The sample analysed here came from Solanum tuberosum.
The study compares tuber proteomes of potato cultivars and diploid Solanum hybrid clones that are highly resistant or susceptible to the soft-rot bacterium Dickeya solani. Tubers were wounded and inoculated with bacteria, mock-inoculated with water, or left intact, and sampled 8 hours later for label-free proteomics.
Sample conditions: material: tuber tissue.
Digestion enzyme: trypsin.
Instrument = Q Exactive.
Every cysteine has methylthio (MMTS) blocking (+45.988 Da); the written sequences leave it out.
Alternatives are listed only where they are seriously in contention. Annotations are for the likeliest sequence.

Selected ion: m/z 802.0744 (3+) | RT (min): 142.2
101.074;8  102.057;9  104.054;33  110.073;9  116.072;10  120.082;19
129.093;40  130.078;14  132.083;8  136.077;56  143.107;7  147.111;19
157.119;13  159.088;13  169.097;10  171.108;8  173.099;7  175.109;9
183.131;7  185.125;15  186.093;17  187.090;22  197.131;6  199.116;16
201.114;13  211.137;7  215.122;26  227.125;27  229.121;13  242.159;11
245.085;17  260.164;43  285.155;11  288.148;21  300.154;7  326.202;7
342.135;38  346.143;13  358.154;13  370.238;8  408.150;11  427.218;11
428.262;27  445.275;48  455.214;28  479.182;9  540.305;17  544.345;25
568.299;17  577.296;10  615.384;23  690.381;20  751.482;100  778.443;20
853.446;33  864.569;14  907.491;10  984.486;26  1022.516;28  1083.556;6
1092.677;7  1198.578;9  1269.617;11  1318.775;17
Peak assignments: y1 +K at 147.111, y4 +GQL at 445.275, y5 +V at 544.345, y6 +A at 615.384, y7 +Y at 778.443, y8 +E at 907.491, y9 +D at 1022.516, y10 2+ +I at 568.299, b5 at 577.296, b6 +L at 690.381, b7 +Y at 853.446, b7 2+ at 427.218, b8 +M at 984.486, b9 +V at 1083.556, b10 +D at 1198.578, b11 +A at 1269.617, b2-NH3 at 169.097, internal VGQ at 285.155, internal DAI at 300.154, internal MVD at 346.143, immonium M at 104.054, immonium Y at 136.077
Leading candidate: KGYEVLYMVDAIDEYAVGQLK
Probability correct: 0.99
Other contenders: n/a
Monoisotopic mass: 2403.2032 Da | Precursor error: -0.8 ppm | Share of listed intensity explained: 38% | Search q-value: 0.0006 | Precursor neutral mass: 2403.201 Da | Order taken from the database: K1-V5, G18-L20